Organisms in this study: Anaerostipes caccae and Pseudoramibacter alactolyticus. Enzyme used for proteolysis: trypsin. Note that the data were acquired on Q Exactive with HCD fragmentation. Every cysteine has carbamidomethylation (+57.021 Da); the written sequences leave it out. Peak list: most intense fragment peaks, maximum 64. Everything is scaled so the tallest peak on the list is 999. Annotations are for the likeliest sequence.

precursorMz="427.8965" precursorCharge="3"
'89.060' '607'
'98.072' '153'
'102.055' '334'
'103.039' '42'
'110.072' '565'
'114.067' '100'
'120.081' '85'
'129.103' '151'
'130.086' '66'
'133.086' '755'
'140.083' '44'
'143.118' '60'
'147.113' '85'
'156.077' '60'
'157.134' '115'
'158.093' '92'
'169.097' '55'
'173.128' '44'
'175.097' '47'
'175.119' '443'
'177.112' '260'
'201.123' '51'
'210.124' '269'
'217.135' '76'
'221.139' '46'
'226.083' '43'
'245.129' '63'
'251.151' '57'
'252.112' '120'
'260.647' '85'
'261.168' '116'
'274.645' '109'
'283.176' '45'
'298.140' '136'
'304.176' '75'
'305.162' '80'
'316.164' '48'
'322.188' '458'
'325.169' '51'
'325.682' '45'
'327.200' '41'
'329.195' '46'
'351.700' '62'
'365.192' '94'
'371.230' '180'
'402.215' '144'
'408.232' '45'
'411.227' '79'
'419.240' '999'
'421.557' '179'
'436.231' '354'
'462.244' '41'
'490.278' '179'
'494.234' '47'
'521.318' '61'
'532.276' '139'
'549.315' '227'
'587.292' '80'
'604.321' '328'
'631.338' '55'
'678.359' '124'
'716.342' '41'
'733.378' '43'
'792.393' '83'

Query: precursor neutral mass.
1280.668 Da, where the mass equals 3 times (m/z − 1.00728).

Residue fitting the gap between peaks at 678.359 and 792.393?
That is a gap of 114.034, so it matches asparagine (N) (residue mass 114.043).

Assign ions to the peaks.
175.119 -> y1 | 419.240 -> y3 | 210.124 -> y3++ | 490.278 -> y4 | 604.321 -> y5 | 322.188 -> b3 | 436.231 -> b4 | 549.315 -> b5 | 678.359 -> b6 | 792.393 -> b7 | 158.093 -> y1-NH3 | 305.162 -> y2-NH3 | 402.215 -> y3-NH3 | 587.292 -> y5-NH3 | 716.342 -> y6-NH3 | 304.176 -> b3-H2O | 157.134 -> a2 | 521.318 -> a5 | 169.097 -> int AP | 217.135 -> int PF-CO | 245.129 -> int PF | 251.151 -> int IH | 252.112 -> int HN | 316.164 -> int APF | 365.192 -> int IHN | 494.234 -> int HNIE | 102.055 -> immonium E | 110.072 -> immonium H | 120.081 -> immonium F

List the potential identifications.
AIHNIENAPFR [almost certain]

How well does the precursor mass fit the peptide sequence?
By calculation the m/z is 427.8948, which means an error of +4.0 ppm.

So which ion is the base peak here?
That peak, m/z 419.240, is y3: the last 3 residues (PFR), charge 1+.

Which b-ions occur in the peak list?
b3, b4, b5, b6 and b7.